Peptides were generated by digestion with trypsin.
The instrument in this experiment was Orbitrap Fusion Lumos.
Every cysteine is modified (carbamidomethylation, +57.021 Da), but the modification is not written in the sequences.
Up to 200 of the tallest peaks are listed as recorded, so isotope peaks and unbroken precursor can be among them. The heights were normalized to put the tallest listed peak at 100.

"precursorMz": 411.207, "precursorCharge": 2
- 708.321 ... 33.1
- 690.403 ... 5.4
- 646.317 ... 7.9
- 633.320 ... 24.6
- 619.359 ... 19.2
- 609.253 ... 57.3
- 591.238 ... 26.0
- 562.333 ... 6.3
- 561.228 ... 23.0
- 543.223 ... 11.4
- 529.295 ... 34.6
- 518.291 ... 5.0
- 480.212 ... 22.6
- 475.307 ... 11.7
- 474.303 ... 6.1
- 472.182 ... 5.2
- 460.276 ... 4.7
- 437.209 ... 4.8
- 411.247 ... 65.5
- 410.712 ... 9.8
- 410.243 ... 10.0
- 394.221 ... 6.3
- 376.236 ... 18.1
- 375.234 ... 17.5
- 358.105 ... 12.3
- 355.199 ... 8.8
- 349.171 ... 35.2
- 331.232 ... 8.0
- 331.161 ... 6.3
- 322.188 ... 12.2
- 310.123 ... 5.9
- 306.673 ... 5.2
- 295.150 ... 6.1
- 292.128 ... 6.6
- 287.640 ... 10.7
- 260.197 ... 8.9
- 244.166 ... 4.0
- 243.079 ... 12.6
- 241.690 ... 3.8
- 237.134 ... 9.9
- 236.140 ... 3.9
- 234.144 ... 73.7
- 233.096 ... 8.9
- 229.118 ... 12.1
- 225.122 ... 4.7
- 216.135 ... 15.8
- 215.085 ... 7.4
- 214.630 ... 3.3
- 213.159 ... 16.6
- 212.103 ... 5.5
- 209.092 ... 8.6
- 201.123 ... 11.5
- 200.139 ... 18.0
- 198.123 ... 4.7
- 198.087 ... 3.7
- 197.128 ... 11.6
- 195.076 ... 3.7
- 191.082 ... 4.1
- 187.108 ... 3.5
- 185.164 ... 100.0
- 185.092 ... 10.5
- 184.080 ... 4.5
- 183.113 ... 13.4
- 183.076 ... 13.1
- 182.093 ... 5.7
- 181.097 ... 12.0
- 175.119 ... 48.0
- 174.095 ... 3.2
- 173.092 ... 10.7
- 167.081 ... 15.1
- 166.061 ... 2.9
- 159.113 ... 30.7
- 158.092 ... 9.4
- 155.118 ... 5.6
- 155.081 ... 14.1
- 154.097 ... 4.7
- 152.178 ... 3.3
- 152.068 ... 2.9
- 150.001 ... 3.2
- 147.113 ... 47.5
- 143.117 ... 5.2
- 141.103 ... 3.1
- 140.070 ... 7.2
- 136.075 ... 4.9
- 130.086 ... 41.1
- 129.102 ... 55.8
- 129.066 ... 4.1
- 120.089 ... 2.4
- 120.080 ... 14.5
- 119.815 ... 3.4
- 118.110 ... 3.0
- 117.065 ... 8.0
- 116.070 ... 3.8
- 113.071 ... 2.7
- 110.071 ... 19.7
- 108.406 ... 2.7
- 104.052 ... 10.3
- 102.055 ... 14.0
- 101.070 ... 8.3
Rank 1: LVEMDSK
Probability: 99%
Bond coverage: 6 of 6 | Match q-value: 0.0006 | Measured neutral mass: 820.399 Da | Residues the ladder does not order: none
Assignments:
* 185.164 = a2
* 234.144 = y2
* 609.253 = y5
* 129.102 = y1-H2O
* 147.113 = y1
* 130.086 = y1-NH3
* 349.171 = y3
* 708.321 = y6
* 591.238 = y5-H2O
* 480.212 = y4
* 213.159 = b2
* 216.135 = y2-H2O
* 102.055 = E immonium
* 104.052 = M immonium
* 331.161 = y3-H2O